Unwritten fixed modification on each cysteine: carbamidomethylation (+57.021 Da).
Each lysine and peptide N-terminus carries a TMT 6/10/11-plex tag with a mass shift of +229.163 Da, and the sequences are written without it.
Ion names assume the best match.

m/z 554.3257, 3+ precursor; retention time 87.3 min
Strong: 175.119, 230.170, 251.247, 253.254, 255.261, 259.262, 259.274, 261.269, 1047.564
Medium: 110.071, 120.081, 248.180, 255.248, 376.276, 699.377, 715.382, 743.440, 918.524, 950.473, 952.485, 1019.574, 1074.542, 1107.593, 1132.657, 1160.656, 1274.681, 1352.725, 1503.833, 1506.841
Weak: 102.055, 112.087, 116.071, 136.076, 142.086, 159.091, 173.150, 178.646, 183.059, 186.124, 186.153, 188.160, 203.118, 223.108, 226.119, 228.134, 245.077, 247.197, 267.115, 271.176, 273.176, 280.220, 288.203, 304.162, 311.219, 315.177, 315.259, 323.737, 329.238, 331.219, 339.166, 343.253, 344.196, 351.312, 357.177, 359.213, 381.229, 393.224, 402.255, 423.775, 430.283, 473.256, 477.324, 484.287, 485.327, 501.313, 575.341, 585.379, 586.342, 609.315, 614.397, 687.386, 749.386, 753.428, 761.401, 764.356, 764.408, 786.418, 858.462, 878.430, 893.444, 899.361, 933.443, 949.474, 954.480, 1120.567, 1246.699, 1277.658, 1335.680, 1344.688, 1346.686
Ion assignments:
ion	m/z
whole tag	230.170
y1	175.119
b5	1047.564
b4	918.524
y6	743.440
b6	1160.656
y9	1074.542
a5	1019.574
a6	1132.657
y5	614.397
imm. E	102.055
y2-17	271.176
y7	858.462
b8^2	687.386
y4	501.313
imm. R-17	112.087
y2	288.203
y4-17	484.287
b3^2	402.255
Peptide call: KSEDEINVLR, 99%
PTMs: only the fixed ones
Precursor mass error: -0.5 ppm
Explained intensity: 24%
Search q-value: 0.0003
Residues whose order the peaks leave open: S2-E3, N7-V8

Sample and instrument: This one is from Mytilus galloprovincialis. Sample details: material: oocytes; multiplexed conditions: seawater control, DMSO 1.5 M, ethylene glycol 1.5 M, each cryoprotectant with flash freezing or monitored slow freezing; fraction: 3. The protease here was trypsin. MS instrument: LTQ Orbitrap Elite.